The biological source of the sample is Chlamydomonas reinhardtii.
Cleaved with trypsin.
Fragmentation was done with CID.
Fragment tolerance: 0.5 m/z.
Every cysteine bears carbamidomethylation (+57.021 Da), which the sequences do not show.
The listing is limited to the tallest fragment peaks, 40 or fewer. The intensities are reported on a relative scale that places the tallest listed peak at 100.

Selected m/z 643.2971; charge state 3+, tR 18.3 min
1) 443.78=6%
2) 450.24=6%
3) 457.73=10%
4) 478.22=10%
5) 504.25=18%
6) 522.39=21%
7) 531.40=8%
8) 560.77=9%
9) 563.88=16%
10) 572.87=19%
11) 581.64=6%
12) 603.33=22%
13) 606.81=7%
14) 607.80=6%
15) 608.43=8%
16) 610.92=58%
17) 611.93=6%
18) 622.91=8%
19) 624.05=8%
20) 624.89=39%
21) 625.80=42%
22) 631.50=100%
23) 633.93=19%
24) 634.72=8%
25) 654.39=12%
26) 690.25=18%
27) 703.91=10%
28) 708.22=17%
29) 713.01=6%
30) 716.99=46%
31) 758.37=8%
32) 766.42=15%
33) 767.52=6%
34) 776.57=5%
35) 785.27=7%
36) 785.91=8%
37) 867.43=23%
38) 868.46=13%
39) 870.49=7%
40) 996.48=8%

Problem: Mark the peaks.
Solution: 504.25 y4, 603.33 y5, 766.42 y6, 867.43 y7, 996.48 y8, 610.92 y10^2+, 716.99 y12^2+, 785.27 y13^2+, 708.22 b6, 531.40 b9^2+, 581.64 b10^2+, 713.01 b12^2+, 690.25 b6-H2O, 457.73 b8-H2O^2+, 522.39 b9-H2O^2+, 572.87 b10-H2O^2+, 654.39 b11-H2O^2+, 703.91 b12-H2O^2+, 478.22 b4-H2O or y12^3+, 767.52 y6 isotope, 868.46 y7 isotope

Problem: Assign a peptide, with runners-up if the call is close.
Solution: ETQHPDSHETYVTVER
Posterior probability: 99%
Other possibilities: none found

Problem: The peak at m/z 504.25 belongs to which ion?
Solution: The identity of the m/z 504.25 peak is y4: the last 4 residues (TVER), charge 1+.

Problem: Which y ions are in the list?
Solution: y4, y5, y6, y7, y8, y10, y12 and y13.